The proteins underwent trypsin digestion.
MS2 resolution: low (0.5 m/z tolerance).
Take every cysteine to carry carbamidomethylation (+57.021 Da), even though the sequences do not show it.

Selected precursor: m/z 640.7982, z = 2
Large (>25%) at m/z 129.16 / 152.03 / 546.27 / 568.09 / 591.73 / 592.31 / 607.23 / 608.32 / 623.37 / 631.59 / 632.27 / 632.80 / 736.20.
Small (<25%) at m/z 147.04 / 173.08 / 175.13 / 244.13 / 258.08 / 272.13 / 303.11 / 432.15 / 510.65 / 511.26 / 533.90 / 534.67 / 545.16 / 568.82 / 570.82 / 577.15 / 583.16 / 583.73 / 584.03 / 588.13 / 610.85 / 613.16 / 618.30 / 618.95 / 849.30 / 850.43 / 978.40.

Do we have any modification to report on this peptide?
None to report.

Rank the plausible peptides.
#1 SSQELEGSCRK (confidence 99%)

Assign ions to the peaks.
y5+ at 607.23 | y6+ at 736.20 | y7+ at 849.30 | y8+ at 978.40 | b2+ at 175.13 | b4+ at 432.15 | b5+ at 545.16 | y1+ or a2+ at 147.04 | b3+ or y2+ at 303.11 | precursor-H2O++ at 631.59 | y7+ M+1 at 850.43